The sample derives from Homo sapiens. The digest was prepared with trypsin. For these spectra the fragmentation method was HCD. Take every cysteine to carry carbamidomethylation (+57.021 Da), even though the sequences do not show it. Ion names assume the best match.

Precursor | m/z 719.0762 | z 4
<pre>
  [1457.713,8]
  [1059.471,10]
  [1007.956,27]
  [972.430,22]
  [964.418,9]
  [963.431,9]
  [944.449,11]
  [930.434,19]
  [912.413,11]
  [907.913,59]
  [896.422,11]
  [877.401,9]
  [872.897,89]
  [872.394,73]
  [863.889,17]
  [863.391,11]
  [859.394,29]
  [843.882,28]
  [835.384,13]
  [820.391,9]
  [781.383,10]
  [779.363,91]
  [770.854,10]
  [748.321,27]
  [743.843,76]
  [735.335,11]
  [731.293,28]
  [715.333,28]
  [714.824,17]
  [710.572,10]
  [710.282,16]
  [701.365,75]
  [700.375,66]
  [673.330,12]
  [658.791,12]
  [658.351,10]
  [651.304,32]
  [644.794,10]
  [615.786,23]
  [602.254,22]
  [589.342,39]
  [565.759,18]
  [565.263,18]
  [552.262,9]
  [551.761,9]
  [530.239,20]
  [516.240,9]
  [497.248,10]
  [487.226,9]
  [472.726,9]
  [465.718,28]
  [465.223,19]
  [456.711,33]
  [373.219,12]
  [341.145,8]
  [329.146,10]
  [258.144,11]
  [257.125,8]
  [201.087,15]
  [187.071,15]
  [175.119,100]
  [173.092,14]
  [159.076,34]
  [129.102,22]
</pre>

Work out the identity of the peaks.
y1 at 175.119 | y7^2 at 465.223 | y9^2 at 565.263 | y10^2 at 615.786 | y11^2 at 651.304 | y12^2 at 715.333 | y13^2 at 743.843 | y14^2 at 779.363 | y15^2 at 843.882 | y16^2 at 872.394 | y17^2 at 907.913 | y18^2 at 972.430 | y19^2 at 1007.956 | y24^3 at 877.401 | y25^3 at 896.422 | b2 at 187.071 | b5 at 487.226 | b6 at 602.254 | b7 at 731.293 | b8 at 859.394 | b9 at 930.434 | b9^2 at 465.718 | b10 at 1059.471 | b10^2 at 530.239 | b11^2 at 565.759 | b13^2 at 658.791 | b18^2 at 872.897 | y13-NH3^2 at 735.335 | y14-NH3^2 at 770.854 | y16-H2O^2 at 863.391 | y18-H2O^2 at 963.431 | b9-H2O at 912.413 | b9-H2O^2 at 456.711 | b18-H2O^2 at 863.889 | b20-NH3^2 at 964.418 | a2 at 159.076 | parent-NH3^4 at 714.824 | internal AT at 173.092 | internal AE at 201.087 | internal AGQ at 257.125 | internal EK at 258.144 | internal AEAG at 329.146

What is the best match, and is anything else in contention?
DAGSRDEKAEAGEAGQATAEAECHRTR
Confidence in the match: 99%
Alternative assignments: none

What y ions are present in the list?
y1, y7, y9, y10, y11, y12, y13, y14, y15, y16, y17, y18, y19, y24 and y25.